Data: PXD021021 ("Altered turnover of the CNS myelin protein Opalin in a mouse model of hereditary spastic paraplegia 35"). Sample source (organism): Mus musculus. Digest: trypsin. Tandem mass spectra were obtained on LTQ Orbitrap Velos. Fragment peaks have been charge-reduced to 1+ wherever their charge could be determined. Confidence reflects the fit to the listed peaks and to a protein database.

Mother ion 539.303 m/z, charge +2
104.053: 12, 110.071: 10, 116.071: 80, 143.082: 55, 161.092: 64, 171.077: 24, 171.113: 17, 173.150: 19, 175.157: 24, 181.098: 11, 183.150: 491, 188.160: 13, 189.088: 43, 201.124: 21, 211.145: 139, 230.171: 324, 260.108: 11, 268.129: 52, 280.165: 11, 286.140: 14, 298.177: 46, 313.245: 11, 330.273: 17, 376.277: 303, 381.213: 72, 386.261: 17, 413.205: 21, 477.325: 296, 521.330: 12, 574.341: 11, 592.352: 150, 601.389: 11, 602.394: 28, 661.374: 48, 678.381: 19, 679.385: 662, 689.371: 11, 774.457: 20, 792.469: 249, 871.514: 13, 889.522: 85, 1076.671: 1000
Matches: {"STPLSDTK(+229.16)": 0.99}
PTMs: a TMT 6/10/11-plex tag on K8
Molecular formula: C43[13C]4H81N10[15N]O17
Theoretical neutral mass: 1076.5916 Da
Explained intensity: 70%
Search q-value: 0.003
Protein's organism: Mus musculus
Neutral mass: 1076.591 Da
Identified fragments: 161.092: a2, 171.077: b2-18, 183.150: PL-28 internal, 189.088: b2, 201.124: LS internal, 211.145: PL internal, 230.171: whole tag, 268.129: b3-18, 280.165: PLS-18 internal, 286.140: b3, 298.177: PLS internal, 376.277: y1, 381.213: b4-18, 413.205: PLSD internal, 477.325: y2, 574.341: y3-18, 592.352: y3, 661.374: y4-18, 679.385: y4, 774.457: y5-18, 792.469: y5, 871.514: y6-18, 889.522: y6